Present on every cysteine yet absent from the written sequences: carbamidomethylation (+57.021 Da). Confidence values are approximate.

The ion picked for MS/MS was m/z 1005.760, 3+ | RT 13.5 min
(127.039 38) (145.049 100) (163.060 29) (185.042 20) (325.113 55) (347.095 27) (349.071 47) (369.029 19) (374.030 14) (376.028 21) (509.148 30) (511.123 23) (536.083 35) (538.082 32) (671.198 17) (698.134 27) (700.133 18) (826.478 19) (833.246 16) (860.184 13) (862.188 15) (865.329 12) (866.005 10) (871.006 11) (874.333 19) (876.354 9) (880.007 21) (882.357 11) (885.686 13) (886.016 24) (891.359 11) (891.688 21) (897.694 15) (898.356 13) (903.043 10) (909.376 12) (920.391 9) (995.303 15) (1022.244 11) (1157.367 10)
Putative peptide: KAESSESDSDSDSDSSSEEETPQTQKPK
Estimated probability: 60%
Neutral mass: 3014.258 Da
Annotation:
826.478 y7+

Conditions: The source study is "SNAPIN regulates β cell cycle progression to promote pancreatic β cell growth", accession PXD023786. Derived from Mus musculus. Experimental condition: strain: Min6; material: pancreatic beta cell line cells; treatment: anti-Flag pull-down; extract: Flag immunoprecipitation eluate. The proteins underwent trypsin digestion. The instrument was Orbitrap Fusion Lumos, and the fragmentation method was HCD.